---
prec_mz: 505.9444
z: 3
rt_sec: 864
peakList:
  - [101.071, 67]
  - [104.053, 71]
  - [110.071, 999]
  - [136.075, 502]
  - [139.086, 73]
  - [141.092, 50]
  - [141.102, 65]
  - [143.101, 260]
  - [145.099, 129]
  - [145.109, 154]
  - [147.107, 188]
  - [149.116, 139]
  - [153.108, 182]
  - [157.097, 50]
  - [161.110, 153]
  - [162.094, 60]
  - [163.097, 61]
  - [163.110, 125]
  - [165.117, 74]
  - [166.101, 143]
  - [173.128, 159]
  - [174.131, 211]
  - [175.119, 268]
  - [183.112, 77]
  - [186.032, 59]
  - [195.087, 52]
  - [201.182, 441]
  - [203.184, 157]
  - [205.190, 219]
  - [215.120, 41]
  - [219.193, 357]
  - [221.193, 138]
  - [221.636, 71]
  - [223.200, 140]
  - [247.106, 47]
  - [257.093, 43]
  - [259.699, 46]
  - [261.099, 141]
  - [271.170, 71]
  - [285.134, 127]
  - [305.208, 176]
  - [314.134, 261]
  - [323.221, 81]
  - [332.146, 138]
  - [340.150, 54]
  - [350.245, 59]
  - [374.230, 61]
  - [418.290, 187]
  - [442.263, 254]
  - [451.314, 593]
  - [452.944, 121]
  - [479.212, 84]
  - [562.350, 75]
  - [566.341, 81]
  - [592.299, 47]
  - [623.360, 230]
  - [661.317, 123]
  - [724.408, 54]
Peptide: GHHFLSITGDK[iTRAQ8plex] (0.99)
Calculated monoisotopic mass: 1514.8148 Da | Error: -2.3 ppm | Share of listed intensity explained: 29% | Cleavages seen: 8 of 10 | Species: Ctenopharyngodon idella | Order taken from the database: G1-H2, S6-I7
Interpreted peaks: 110.071 (H immonium), 195.087 (b2), 314.134 (b3-18), 332.146 (b3), 451.314 (y1), 479.212 (b4), 566.341 (y2), 592.299 (b5), 623.360 (y3), 661.317 (b6-18), 724.408 (y4)

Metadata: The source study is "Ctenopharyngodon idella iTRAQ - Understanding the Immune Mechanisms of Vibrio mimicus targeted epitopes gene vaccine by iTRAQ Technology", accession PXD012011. This sample is of Ctenopharyngodon idella origin. Protease for the digest: trypsin. Acquired on Q Exactive.